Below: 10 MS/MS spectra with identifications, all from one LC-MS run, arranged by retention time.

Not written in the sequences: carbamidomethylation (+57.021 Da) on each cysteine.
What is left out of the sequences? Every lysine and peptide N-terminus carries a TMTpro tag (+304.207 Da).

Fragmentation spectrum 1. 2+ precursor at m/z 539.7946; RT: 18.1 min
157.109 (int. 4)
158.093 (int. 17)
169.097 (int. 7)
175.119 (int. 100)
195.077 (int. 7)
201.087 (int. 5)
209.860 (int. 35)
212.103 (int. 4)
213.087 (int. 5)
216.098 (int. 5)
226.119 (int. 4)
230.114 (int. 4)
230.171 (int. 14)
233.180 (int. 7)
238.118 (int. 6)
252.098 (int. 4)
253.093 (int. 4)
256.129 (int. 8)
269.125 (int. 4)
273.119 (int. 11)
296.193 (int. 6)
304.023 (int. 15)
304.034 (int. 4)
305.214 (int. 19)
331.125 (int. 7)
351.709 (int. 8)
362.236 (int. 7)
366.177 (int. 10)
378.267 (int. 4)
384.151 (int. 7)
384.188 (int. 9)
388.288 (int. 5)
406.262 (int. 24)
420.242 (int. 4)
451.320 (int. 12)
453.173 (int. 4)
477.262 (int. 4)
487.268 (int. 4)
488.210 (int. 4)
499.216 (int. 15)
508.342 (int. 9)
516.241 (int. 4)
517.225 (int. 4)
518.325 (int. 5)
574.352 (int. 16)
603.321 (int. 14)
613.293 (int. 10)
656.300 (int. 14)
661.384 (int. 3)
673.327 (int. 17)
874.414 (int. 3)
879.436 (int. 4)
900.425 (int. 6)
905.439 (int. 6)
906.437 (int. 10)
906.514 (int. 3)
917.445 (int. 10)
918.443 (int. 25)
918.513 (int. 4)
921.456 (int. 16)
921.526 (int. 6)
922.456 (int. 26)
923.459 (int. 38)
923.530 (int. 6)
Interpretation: TPASQDR (fairly confident)
Matched intensity: 41%
Cleavages seen: 4 of 6
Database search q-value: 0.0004
Neutral mass: 1077.575 Da
Identified fragments:
157.109	y1-H2O
158.093	y1-NH3
175.119	y1
238.118	internal PAS-H2O
256.129	internal PAS
273.119	y2-NH3
305.214	intact tag
331.125	internal SQD
378.267	a1
384.188	internal PASQ
406.262	b1
488.210	y4-NH3
499.216	internal PASQD
574.352	b3
656.300	y6-NH3
661.384	b4
673.327	y6

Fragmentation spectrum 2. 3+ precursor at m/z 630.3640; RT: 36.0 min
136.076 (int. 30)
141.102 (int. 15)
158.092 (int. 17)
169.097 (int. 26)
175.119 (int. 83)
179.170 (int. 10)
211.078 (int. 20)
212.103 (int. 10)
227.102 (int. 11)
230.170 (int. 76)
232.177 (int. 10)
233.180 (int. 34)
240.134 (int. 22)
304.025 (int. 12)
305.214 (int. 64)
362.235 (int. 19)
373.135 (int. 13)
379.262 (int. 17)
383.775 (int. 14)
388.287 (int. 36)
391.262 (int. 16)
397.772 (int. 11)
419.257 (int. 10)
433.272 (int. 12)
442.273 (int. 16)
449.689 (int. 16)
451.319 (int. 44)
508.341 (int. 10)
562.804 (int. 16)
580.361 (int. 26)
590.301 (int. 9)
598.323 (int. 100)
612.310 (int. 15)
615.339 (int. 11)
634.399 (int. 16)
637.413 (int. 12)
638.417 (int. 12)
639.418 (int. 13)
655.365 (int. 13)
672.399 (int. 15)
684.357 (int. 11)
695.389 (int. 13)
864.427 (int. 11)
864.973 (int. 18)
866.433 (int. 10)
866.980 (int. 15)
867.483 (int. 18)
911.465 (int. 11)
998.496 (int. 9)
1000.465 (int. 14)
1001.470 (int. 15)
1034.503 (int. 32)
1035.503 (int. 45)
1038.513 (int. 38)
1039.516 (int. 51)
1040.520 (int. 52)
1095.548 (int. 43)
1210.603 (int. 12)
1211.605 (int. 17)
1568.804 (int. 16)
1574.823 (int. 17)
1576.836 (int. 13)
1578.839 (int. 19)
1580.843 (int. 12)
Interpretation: GKPSSEDEK (fairly confident)
Matched intensity: 18%
Cleavages seen: 7 of 8
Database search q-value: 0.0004
Neutral mass: 1888.070 Da
Identified fragments:
305.214	intact tag
362.235	b1
397.772	b2++
451.319	y1
580.361	y2
655.365	b7++
695.389	y3
911.465	y5
998.496	y6
1095.548	y7

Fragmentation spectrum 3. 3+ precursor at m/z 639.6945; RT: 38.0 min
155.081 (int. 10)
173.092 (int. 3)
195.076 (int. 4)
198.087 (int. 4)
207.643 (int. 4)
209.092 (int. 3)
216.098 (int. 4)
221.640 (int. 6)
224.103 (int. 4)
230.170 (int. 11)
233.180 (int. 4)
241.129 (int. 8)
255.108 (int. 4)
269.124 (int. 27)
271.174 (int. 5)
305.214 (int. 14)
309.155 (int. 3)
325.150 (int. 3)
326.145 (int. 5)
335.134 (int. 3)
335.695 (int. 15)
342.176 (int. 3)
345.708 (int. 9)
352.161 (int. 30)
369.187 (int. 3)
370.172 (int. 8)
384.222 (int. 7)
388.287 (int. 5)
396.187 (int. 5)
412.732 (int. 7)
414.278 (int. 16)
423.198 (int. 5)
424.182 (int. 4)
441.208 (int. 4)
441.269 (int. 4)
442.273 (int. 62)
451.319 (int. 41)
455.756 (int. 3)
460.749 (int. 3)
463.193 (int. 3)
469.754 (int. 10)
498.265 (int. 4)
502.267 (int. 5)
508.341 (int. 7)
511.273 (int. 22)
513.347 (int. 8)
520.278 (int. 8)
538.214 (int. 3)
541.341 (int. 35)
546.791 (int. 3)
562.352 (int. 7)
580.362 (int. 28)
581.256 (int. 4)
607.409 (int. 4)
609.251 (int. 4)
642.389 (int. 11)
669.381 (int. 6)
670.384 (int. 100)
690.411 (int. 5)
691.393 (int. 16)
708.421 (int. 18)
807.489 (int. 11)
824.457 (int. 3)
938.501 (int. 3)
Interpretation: HVEPGNTAVQEK (confident)
Matched intensity: 77%
Cleavages seen: 11 of 11
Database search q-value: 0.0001
Neutral mass: 1916.062 Da
Identified fragments:
155.081	internal PG
173.092	internal TA
198.087	internal NT-H2O
216.098	internal NT
221.640	b1++
269.124	internal PGN
271.174	b2++
305.214	intact tag
335.695	b3++
345.708	y3-H2O++
370.172	internal PGNT
384.222	b4++
412.732	b5++
414.278	a1
441.208	internal PGNTA
442.273	b1
451.319	y1
460.749	b6-H2O++
469.754	b6++
511.273	b7-H2O++
513.347	a2
520.278	b7++
541.341	b2
546.791	b8-H2O++
562.352	y2-H2O
580.362	y2
642.389	a3
670.384	b3
690.411	y3-H2O
691.393	y3-NH3
708.421	y3
807.489	y4
824.457	b5
938.501	b6

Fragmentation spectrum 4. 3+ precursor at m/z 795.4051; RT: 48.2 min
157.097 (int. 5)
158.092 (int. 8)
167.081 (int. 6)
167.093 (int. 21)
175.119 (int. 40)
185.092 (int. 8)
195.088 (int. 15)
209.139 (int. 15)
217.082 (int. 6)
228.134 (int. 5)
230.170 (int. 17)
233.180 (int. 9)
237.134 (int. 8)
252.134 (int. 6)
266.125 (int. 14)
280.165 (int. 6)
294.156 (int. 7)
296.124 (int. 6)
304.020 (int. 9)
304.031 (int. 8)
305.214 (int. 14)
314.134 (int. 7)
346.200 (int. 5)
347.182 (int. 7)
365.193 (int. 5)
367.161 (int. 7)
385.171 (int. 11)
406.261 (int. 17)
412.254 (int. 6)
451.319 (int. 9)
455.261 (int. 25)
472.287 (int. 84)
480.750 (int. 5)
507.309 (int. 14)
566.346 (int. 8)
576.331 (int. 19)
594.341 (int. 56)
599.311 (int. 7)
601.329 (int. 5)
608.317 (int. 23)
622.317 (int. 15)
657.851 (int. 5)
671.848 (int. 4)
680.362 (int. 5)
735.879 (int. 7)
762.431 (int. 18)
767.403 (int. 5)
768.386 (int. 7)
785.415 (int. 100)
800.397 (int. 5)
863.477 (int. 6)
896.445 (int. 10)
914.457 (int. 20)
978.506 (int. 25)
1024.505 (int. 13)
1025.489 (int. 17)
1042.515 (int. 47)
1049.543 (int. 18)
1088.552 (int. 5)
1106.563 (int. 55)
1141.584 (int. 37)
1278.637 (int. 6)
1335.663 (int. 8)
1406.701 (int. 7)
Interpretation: TTSPATDAGHVQEPSEPSLR (confident)
Matched intensity: 87%
Cleavages seen: 15 of 19
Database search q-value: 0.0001
Neutral mass: 2383.193 Da
Identified fragments:
157.097	internal SP-CO
158.092	y1-NH3
167.081	internal SP-H2O
167.093	internal GH-CO
175.119	y1
185.092	internal SP
195.088	internal GH
209.139	internal HV-CO
217.082	internal TD
228.134	y4-NH3++
237.134	internal HV
266.125	internal AGH
294.156	internal GHV
296.124	internal EPS-H2O
305.214	intact tag
314.134	internal EPS
365.193	internal HVQ
385.171	internal PATD
406.261	b1
455.261	y4-NH3
472.287	y4
507.309	b2
566.346	a3
576.331	b3-H2O
594.341	b3
601.329	y5
622.317	b10++
671.848	b11++
735.879	b12++
762.431	b5
767.403	y7-H2O
768.386	y7-NH3
785.415	y7
800.397	b13++
863.477	b6
896.445	y8-H2O
914.457	y8
978.506	b7
1024.505	y9-H2O
1025.489	y9-NH3
1042.515	y9
1049.543	b8
1088.552	b9-H2O
1106.563	b9
1141.584	y10
1278.637	y11
1335.663	y12
1406.701	y13

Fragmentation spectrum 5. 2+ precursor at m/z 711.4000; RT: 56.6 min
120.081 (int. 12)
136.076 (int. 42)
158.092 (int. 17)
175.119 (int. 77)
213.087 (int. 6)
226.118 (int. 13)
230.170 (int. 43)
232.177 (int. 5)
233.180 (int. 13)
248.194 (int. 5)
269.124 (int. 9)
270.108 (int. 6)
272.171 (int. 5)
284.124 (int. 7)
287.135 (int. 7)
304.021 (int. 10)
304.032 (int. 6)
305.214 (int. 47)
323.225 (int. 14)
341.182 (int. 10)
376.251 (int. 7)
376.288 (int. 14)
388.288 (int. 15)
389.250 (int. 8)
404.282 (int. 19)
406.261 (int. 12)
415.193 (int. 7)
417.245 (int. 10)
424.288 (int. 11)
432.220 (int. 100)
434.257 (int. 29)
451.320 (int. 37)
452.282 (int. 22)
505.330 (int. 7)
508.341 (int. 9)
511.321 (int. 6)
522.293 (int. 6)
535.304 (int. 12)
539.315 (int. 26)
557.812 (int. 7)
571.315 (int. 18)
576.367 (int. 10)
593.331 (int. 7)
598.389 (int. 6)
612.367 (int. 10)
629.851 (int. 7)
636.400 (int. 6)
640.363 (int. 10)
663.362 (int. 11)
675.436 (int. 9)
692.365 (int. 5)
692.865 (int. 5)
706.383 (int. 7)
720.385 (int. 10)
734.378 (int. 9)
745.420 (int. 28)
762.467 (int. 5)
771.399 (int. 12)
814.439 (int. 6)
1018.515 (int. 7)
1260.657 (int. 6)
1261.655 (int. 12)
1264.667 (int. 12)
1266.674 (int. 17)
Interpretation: VTAVSIDGAER (confident)
Matched intensity: 34%
Cleavages seen: 7 of 10
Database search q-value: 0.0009
Neutral mass: 1420.785 Da
Identified fragments:
158.092	y1-NH3
175.119	y1
287.135	y2-NH3
305.214	intact tag
376.288	a1
404.282	b1
415.193	y4-NH3
432.220	y4
505.330	b2
576.367	b3
675.436	b4
762.467	b5
1018.515	y10

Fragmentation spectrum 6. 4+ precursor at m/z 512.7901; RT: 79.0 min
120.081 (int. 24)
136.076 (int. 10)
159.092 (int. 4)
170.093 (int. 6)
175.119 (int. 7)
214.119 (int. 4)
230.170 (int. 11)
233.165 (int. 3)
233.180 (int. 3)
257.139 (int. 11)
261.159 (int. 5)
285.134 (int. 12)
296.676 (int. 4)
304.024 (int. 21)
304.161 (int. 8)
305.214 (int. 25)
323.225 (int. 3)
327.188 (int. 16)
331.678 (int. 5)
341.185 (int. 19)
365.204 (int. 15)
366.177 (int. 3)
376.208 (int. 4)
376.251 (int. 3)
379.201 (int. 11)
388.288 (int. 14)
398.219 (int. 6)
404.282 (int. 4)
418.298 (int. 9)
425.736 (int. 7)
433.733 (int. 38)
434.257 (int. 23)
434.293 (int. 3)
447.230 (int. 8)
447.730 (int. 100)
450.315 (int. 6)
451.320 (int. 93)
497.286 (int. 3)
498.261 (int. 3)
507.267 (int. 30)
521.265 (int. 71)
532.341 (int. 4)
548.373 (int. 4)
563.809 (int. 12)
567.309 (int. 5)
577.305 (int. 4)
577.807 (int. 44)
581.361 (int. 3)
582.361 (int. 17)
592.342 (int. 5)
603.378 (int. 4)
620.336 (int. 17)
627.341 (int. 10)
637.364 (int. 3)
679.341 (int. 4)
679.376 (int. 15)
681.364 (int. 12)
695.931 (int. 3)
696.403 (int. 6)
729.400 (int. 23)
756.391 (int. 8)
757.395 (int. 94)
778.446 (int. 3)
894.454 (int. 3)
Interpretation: EWHHFLVVNMK (confident)
Matched intensity: 66%
Cleavages seen: 10 of 10
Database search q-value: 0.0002
Neutral mass: 2047.131 Da
Identified fragments:
120.081	imm F
159.092	imm W
214.119	internal VN
233.165	internal FL-CO
257.139	internal HF-CO
261.159	internal FL
285.134	internal HF
305.214	intact tag
379.201	b3++
398.219	internal HFL
434.257	b1
434.293	y1-NH3
447.730	b4++
451.320	y1
497.286	internal HFLV
521.265	b5++
577.807	b6++
582.361	y2
592.342	a2
620.336	b2
627.341	b7++
679.376	y3-NH3
696.403	y3
729.400	a3
757.395	b3
778.446	y4-NH3
894.454	b4

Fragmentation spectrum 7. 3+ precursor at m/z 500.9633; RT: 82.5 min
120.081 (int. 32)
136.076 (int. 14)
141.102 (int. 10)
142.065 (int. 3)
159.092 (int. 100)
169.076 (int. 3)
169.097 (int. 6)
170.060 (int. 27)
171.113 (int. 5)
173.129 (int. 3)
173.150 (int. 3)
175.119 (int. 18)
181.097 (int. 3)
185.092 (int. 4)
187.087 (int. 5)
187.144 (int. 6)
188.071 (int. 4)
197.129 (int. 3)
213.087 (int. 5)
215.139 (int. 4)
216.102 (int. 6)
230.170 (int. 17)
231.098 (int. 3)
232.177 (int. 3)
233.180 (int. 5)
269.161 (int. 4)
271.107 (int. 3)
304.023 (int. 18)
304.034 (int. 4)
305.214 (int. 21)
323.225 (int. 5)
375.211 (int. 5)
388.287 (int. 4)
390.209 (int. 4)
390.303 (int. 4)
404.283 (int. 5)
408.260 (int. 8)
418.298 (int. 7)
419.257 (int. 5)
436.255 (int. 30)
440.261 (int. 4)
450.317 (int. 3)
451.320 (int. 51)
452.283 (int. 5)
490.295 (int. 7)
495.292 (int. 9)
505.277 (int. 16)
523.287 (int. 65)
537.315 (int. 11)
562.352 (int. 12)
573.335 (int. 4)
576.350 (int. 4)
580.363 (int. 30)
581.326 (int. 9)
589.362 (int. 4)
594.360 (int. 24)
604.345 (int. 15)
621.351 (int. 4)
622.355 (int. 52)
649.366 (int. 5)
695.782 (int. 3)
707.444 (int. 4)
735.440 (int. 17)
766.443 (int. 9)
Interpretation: MSVIWEK (confident)
Matched intensity: 59%
Cleavages seen: 6 of 6
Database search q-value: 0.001
Neutral mass: 1499.868 Da
Identified fragments:
159.092	imm W
305.214	intact tag
375.211	y3-NH3++
408.260	a1
436.255	b1
451.320	y1
495.292	parent-NH3+++
505.277	b2-H2O
523.287	b2
562.352	y2-H2O
580.363	y2
594.360	a3
604.345	b3-H2O
622.355	b3
707.444	a4
735.440	b4
766.443	y3

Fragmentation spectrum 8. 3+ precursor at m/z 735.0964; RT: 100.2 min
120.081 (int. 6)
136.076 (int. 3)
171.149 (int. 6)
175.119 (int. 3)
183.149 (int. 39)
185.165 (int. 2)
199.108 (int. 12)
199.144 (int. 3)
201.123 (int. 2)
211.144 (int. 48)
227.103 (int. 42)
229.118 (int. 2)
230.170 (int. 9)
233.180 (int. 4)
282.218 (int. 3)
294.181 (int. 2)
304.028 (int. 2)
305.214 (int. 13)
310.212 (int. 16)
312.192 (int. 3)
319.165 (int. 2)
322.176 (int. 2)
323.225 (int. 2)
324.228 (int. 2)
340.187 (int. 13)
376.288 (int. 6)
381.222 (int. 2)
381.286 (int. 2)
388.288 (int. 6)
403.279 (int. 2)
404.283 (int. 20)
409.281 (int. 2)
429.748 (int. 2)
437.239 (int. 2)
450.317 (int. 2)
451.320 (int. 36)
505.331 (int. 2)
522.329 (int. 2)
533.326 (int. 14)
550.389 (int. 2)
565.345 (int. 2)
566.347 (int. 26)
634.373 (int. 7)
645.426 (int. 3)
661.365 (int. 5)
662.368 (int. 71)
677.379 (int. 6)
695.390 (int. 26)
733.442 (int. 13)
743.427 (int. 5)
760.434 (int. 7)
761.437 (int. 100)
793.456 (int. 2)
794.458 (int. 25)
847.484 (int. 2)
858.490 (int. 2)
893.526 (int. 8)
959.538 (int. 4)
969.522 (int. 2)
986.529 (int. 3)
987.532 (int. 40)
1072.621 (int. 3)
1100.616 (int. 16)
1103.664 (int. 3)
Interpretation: VEEVPELPLVVEDK (confident)
Matched intensity: 89%
Cleavages seen: 12 of 13
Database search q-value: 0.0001
Neutral mass: 2202.267 Da
Identified fragments:
171.149	internal VV-CO
183.149	internal LP-CO
199.108	internal PE-CO
199.144	internal VV
201.123	internal EV-CO
211.144	internal LP
227.103	internal PE
229.118	internal EV
305.214	intact tag
310.212	internal PLV
322.176	internal PEL-H2O
324.228	internal LPL
340.187	internal PEL
376.288	a1
404.283	b1
409.281	internal PLVV
437.239	internal PELP
451.320	y1
505.331	a2
533.326	b2
566.347	y2
634.373	a3
662.368	b3
677.379	y3-H2O
695.390	y3
733.442	a4
743.427	b4-H2O
761.437	b4
794.458	y4
858.490	b5
893.526	y5
959.538	a6
969.522	b6-H2O
987.532	b6
1072.621	a7
1100.616	b7
1103.664	y7

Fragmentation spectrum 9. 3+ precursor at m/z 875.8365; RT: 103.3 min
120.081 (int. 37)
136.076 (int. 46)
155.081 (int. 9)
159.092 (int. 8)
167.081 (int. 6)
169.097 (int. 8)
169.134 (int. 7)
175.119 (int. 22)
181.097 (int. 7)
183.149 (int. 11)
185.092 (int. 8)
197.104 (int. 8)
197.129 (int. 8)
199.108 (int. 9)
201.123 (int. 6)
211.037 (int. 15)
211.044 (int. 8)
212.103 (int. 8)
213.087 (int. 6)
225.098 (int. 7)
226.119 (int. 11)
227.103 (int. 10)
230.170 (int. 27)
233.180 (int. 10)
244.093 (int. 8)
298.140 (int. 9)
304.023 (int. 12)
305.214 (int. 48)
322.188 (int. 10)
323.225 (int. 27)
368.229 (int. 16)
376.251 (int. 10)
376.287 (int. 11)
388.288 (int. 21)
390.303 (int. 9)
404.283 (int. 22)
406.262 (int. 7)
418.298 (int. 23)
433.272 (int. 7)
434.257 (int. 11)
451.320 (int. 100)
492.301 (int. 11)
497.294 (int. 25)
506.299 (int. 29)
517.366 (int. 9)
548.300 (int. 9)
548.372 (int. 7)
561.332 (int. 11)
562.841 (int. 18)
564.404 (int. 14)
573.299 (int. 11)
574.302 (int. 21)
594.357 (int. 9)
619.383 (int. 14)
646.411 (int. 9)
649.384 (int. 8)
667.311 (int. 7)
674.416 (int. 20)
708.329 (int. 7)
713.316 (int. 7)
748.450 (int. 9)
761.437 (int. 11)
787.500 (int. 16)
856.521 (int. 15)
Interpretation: AQGLISHIIYAQTLVM[Oxidation]DK (fairly confident)
Matched intensity: 39%
Cleavages seen: 8 of 17
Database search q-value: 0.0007
Neutral mass: 2624.488 Da
Identified fragments:
136.076	imm Y
305.214	intact tag
376.251	b1
451.320	y1
497.294	b7-H2O++
506.299	b7++
561.332	b3
562.841	b8++
619.383	b9++
649.384	y3-CH4SO
674.416	b4
748.450	y4-CH4SO
787.500	b5
856.521	b6-H2O

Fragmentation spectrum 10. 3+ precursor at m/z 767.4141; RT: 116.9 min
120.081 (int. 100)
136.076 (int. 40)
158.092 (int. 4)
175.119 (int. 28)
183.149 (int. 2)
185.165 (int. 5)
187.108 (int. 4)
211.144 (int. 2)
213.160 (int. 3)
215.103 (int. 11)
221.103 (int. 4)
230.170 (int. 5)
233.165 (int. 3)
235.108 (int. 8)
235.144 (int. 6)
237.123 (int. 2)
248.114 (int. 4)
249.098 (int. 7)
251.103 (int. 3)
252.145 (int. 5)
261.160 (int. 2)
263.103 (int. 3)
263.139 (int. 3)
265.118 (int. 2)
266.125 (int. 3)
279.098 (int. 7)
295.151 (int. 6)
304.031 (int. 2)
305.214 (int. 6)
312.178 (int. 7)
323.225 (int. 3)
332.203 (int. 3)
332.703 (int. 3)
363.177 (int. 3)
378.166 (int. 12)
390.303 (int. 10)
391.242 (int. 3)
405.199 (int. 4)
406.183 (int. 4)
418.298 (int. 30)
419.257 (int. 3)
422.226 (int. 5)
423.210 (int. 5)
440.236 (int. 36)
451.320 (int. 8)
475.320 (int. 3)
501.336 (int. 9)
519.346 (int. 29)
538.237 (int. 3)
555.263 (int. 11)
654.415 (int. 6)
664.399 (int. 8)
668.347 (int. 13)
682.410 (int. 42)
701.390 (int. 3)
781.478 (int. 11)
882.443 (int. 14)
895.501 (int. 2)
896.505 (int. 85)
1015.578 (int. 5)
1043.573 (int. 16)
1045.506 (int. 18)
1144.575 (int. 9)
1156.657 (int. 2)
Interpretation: ITYVDFLVYDVLDQHR (confident)
Matched intensity: 90%
Cleavages seen: 14 of 15
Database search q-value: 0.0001
Neutral mass: 2299.220 Da
Identified fragments:
120.081	imm F
136.076	imm Y
158.092	y1-NH3
175.119	y1
185.165	internal LV-CO
187.108	internal VD-CO
213.160	internal LV
215.103	internal VD
233.165	internal FL-CO
235.108	internal DF-CO
235.144	internal YV-CO
237.123	internal TY-CO
251.103	internal YD-CO
261.160	internal FL
263.103	internal DF
263.139	internal YV
265.118	internal TY
266.125	internal QH
279.098	internal YD
295.151	y2-NH3
305.214	intact tag
312.178	y2
378.166	internal YVD
390.303	a1
418.298	b1
422.226	y3-H2O
423.210	y3-NH3
440.236	y3
501.336	b2-H2O
519.346	b2
538.237	y4-NH3
555.263	y4
654.415	a3
664.399	b3-H2O
668.347	y5
682.410	b3
781.478	b4
882.443	y7
896.505	b5
1015.578	a6
1043.573	b6
1045.506	y8
1144.575	y9
1156.657	b7

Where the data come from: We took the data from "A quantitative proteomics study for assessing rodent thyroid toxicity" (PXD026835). The biological source of the sample is Rattus norvegicus. Recorded for this sample: strain: Wistar (RjHan:WI), male; material: liver; fraction: 2. The peptides result from digestion with trypsin. The instrument in this experiment was Q Exactive HF; ions were fragmented by HCD.